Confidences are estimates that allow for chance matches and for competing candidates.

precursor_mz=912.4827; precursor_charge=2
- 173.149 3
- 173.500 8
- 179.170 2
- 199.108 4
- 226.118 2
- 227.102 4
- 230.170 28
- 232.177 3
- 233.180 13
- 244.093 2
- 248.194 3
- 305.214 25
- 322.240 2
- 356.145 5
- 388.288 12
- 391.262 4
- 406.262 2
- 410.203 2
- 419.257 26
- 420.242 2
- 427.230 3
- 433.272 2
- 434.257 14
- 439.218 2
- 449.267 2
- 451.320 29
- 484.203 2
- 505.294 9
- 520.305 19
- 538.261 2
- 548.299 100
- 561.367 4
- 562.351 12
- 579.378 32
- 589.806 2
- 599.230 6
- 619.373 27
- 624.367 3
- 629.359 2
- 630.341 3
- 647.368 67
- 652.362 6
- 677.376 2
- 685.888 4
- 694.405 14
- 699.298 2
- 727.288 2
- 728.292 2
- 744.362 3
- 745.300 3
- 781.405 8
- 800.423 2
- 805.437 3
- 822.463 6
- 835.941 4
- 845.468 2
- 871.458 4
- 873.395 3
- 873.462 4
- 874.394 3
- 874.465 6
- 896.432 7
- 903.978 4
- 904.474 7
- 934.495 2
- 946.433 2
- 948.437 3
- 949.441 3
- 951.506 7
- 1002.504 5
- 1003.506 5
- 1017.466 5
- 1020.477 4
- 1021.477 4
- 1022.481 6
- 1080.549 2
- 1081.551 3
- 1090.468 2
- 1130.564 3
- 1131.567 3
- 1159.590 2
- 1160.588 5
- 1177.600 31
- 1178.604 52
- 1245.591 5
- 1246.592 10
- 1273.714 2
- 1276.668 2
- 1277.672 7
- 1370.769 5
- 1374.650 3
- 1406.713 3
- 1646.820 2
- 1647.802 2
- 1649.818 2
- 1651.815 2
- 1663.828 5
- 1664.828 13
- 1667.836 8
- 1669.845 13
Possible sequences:
* (tmtpro)-NEVPEEQDQK(tmtpro) 99%
Modifications: a TMTpro tag on the N-terminus and a TMTpro tag on K10; Elemental formula: C65[13C]14H128N16[15N]4O28; Intensity explained: 58%; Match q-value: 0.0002; Source protein: LIM and calponin homology domains 1 (Limch1, A0A8I5XVC5); Species: Rattus norvegicus; Order not fixed by the main ion series: none
Peak labels:
199.108: int PE-CO
227.102: int PE
244.093: int QD
305.214: tag ion
356.145: int PEE
391.262: a1
419.257: b1
451.320: y1
484.203: int PEEQ
520.305: a2
548.299: b2
561.367: y2-H2O
562.351: y2-NH3
579.378: y2
599.230: int PEEQD
619.373: a3
629.359: b3-H2O
630.341: b3-NH3
647.368: b3
677.376: y3-NH3
694.405: y3
727.288: int PEEQDQ
805.437: y4-NH3
822.463: y4
845.468: a5
873.462: b5
903.978: precursor-NH3(2+)
904.474: precursor-NH3(2+) iso1
951.506: y5
1002.504: b6
1003.506: b6 iso1
1080.549: y6
1130.564: b7
1131.567: b7 iso1
1159.590: y7-H2O
1177.600: y7
1245.591: b8
1276.668: y8

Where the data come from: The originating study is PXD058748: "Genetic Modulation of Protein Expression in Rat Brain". The sample material stems from Rattus norvegicus. Conditions of this sample: material: whole brain. Protease used: trypsin. Instrument: Orbitrap Fusion; fragmentation: HCD.